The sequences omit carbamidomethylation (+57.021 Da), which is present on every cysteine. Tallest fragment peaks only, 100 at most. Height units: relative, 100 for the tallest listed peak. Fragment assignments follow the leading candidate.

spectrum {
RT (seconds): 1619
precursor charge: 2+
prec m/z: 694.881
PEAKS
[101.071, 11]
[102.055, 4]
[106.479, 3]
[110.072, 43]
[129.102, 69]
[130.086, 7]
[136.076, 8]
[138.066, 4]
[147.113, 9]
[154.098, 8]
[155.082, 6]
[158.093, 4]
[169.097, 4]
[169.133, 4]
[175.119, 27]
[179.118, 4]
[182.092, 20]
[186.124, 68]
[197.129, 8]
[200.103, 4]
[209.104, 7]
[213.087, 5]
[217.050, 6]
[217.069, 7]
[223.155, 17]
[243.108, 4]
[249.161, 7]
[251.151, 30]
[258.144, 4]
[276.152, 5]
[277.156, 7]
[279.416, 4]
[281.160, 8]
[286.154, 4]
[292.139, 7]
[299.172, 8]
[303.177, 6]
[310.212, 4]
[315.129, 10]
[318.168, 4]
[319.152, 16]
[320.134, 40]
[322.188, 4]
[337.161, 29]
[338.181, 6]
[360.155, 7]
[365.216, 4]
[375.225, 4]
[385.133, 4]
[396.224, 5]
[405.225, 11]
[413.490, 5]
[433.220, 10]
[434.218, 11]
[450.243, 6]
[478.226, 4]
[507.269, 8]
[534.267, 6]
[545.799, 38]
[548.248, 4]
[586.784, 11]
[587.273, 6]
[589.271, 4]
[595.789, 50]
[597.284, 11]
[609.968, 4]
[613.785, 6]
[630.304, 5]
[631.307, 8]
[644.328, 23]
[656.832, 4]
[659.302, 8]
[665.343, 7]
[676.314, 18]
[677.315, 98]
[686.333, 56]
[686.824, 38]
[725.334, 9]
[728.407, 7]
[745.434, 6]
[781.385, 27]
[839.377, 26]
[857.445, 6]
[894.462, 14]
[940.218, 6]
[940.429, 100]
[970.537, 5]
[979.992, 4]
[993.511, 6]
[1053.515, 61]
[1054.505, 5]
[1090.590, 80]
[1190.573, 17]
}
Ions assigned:
* 175.119 = y1 +R
* 507.269 = y4 +FNA
* 644.328 = y5 +H
* 781.385 = y6 +H
* 894.462 = y7 +L
* 1090.590 = y9 +PV
* 545.799 = y9^2+
* 299.172 = b3 +[Acetyl]-AGK
* 396.224 = b4 +P
* 745.434 = b7 +VLH
* 158.093 = y1-NH3
* 281.160 = b3-H2O
* 728.407 = b7-NH3
* 310.212 = int PVL
* 110.072 = H immonium
Putative peptide: [Acetyl]-AGKPVLHHFNAR
Assignment confidence: 85%
Alternatives: AGK[Acetyl]PVLHHFNAR, 15%
Same sequence; the site is what is uncertain.
Monoisotopic mass: 1387.7473 Da | Matched intensity: 21% | Bonds covered: 7 of 11 | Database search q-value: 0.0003

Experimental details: The sample comes from Mus musculus. Conditions of this sample: strain: C57BL/6; material: jejunum enterocytes. Digestion was done with trypsin. The fragments were produced by HCD.